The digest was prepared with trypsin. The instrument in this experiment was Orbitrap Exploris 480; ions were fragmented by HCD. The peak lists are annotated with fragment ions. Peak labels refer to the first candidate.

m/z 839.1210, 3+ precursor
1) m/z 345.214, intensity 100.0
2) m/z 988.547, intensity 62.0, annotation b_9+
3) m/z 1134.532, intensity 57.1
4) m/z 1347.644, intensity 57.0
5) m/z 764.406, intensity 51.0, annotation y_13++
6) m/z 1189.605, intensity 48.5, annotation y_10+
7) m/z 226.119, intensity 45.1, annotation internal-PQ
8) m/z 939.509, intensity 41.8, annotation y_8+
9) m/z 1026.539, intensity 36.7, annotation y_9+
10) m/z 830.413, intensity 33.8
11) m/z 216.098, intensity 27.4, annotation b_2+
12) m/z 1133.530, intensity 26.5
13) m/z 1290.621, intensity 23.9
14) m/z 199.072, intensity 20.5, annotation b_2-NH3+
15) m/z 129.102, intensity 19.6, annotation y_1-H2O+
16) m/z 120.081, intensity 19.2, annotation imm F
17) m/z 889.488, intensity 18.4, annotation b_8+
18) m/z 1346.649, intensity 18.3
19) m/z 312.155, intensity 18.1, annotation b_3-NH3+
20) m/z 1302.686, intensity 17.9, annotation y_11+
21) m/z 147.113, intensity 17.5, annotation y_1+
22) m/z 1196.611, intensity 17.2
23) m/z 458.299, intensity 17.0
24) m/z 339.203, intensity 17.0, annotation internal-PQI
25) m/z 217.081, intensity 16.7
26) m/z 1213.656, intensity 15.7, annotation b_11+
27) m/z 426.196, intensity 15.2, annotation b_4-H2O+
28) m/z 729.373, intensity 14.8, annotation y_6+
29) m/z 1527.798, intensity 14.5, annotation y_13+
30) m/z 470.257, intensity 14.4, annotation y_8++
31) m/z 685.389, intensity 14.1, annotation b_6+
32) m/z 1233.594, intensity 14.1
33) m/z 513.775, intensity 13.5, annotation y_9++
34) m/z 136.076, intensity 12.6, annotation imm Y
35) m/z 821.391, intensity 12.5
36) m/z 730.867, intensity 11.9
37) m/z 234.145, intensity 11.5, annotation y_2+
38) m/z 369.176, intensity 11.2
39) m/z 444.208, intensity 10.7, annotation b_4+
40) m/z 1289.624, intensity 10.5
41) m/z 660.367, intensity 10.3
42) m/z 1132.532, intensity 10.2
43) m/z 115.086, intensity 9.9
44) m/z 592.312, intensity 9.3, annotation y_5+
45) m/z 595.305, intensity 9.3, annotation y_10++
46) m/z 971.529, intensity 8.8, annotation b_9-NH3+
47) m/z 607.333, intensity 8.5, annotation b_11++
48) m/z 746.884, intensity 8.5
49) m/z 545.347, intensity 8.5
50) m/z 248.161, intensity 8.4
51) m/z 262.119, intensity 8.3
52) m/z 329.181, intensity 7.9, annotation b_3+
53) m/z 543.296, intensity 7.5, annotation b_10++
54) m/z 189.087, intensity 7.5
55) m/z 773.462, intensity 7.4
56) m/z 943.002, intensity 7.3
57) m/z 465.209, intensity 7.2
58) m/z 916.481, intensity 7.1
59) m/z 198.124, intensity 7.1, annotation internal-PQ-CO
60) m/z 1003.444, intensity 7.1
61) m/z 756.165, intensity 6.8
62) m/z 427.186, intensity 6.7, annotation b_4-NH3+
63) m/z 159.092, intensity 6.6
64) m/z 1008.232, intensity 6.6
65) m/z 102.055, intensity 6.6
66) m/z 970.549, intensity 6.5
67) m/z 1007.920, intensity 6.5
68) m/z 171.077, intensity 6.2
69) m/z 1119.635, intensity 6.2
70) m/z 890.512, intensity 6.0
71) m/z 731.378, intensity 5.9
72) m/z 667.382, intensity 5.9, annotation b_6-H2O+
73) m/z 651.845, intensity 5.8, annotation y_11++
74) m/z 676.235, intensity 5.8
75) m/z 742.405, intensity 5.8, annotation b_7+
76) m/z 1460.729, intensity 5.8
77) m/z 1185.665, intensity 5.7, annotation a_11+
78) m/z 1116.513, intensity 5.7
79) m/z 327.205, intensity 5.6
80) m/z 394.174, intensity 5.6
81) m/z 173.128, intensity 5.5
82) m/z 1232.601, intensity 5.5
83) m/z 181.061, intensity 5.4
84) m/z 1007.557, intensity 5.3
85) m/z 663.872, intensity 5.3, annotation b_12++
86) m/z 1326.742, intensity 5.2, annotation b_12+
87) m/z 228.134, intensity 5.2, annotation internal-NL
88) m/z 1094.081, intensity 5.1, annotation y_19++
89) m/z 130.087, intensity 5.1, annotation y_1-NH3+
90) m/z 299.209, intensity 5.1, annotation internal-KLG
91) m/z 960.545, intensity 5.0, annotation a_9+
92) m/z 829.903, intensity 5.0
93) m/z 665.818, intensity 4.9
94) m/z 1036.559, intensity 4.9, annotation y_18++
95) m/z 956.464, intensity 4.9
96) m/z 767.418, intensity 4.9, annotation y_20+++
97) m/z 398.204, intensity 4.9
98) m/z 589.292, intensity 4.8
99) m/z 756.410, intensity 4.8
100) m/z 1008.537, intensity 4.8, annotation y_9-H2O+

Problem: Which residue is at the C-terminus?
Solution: The residue is lysine (K).

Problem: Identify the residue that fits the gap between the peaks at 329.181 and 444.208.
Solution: Gap: 115.027 | Match: aspartate (D) | Residue mass: 115.027

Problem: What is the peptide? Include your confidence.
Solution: TNLDKLGFVPQIYSPLHNMLSK, 0.99